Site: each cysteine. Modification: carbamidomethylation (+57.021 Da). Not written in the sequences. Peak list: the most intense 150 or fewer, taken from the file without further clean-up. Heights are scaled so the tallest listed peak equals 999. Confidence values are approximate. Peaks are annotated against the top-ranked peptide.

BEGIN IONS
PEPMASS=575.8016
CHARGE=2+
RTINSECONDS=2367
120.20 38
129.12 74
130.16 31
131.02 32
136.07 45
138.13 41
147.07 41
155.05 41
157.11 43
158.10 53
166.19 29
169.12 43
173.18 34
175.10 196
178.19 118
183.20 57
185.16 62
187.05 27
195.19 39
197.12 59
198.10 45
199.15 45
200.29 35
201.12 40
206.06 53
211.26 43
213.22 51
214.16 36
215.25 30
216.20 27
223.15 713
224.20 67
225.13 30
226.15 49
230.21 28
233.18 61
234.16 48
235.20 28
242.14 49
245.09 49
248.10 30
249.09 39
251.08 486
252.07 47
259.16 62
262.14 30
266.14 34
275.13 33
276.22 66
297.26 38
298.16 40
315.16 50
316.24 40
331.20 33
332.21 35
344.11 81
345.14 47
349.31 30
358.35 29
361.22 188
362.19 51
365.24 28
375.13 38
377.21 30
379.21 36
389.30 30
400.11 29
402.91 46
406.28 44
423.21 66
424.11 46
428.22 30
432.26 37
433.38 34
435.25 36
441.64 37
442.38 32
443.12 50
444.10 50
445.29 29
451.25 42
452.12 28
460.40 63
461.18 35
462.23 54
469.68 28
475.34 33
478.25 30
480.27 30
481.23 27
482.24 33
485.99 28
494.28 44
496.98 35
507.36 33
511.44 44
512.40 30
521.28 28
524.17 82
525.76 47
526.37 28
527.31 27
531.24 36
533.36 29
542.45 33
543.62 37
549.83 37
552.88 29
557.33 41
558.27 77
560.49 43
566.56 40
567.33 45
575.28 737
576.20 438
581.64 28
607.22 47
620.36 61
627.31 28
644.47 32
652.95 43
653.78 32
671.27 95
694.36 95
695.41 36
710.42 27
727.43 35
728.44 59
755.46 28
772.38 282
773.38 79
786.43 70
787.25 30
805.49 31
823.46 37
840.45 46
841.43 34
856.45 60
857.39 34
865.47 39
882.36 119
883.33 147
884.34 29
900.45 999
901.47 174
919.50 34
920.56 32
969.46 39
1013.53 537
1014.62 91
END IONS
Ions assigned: 900.45 y7+, 223.15 a2+, 1013.53 y8+, 251.08 b2+, 772.38 y6+, 175.10 y1+, 361.22 b3-H2O+, 901.47 y7+ iso1, 883.33 y7-NH3+, 882.36 y7-H2O+, 671.27 y5+, 1014.62 y8+ iso1, 524.17 y4+, 773.38 y6+ iso1, 276.22 y2+, 423.21 y3+, 728.44 b6+, 462.23 b4-H2O+, 379.21 b3+, 480.27 b4+, 884.34 y7-NH3+ iso1, 627.31 b5+
Likeliest peptide: HLQTFTFTR
Conf.: near certain
Modified residues: none
Calculated monoisotopic mass: 1149.5931 Da
Precursor mass error: -3.9 ppm
Bonds covered: 8 of 8
From protein: Extended synaptotagmin-1 (ESYT1, Q9BSJ8)
Location: 175-183
Protein's organism: Homo sapiens
Measured neutral mass: 1149.589 Da
Termini: one end was not made by the enzyme

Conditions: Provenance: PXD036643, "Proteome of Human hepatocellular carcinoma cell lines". Sample origin: Homo sapiens. Proteins were subjected to digestion with trypsin. Recorded with HCD fragmentation (instrument: Q Exactive HF). Fragment tolerance: 0.5 m/z.